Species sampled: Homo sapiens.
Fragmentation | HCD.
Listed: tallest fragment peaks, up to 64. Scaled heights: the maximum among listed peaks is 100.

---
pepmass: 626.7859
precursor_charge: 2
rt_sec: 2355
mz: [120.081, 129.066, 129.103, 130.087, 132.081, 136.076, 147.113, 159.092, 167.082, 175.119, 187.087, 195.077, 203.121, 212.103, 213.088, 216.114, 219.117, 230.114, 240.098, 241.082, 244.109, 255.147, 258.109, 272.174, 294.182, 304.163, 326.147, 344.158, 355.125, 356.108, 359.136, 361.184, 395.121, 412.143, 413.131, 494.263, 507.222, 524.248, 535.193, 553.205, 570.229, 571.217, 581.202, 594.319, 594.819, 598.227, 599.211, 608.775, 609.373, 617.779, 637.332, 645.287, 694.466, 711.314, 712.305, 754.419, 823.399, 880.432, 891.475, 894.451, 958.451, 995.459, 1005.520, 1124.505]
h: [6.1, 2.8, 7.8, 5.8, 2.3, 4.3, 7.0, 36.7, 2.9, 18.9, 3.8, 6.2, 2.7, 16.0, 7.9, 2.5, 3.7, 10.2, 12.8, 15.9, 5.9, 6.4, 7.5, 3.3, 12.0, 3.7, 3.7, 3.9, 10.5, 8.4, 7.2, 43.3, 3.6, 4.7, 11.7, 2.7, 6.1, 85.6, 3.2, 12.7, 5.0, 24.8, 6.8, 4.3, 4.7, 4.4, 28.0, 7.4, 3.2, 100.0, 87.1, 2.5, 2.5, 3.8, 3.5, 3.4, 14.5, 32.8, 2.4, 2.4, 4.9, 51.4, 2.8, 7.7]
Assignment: QEDGWLYGER
Confidence: 0.99
Modifications: none
Calculated monoisotopic mass: 1251.5520 Da
Precursor error: +4.2 ppm
Intensity explained: 74%
Protein match: Rho guanine nucleotide exchange factor 16 (ARHGEF16, Q5VV41)
Organism: Homo sapiens
Observed mass: 1251.557 Da
Order not fixed by the main ion series: G4-W5
Annotation: 175.119 y1, 304.163 y2, 361.184 y3, 524.248 y4, 637.332 y5, 880.432 y7, 995.459 y8, 1124.505 y9, 258.109 b2, 344.158 y3-NH3, 507.222 y4-NH3, 240.098 b2-H2O, 241.082 b2-NH3, 355.125 b3-H2O, 356.108 b3-NH3, 412.143 b4-H2O, 413.131 b4-NH3, 598.227 b5-H2O, 599.211 b5-NH3, 711.314 b6-H2O, 230.114 a2, 617.779 precursor-H2O^2, 216.114 int. GW-CO, 244.109 int. GW, 359.136 int. DGW, 136.076 imm(Y), 159.092 imm(W)